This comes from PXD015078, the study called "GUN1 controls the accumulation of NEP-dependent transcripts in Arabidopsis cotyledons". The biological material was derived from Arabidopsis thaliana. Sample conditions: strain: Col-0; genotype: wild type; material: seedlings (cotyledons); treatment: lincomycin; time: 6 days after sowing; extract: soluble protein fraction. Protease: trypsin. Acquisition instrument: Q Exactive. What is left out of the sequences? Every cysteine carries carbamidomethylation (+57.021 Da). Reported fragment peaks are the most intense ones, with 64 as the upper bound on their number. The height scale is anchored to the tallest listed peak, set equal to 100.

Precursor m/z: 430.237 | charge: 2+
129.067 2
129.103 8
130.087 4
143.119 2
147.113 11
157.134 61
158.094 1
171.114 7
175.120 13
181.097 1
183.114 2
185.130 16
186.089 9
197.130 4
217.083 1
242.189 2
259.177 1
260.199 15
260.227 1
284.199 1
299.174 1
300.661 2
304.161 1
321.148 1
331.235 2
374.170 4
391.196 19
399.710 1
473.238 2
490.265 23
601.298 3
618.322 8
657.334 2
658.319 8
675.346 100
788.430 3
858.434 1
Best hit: ALGQVSER 0.99
Modified residues: none
Monoisotopic mass: 858.4559 Da
Cleavages seen: 7 of 7
Order taken from the database: none
Fragment ions: {"175.120": "y1", "304.161": "y2", "391.196": "y3", "490.265": "y4", "618.322": "y5", "675.346": "y6", "788.430": "y7", "185.130": "b2", "158.094": "y1-NH3", "374.170": "y3-NH3", "473.238": "y4-NH3", "601.298": "y5-NH3", "300.661": "y5-H2O²⁺", "657.334": "y6-H2O", "658.319": "y6-NH3", "157.134": "a2", "143.119": "LG-CO internal", "171.114": "LG internal", "186.089": "GQ internal", "217.083": "SE internal", "299.174": "LGQ internal"}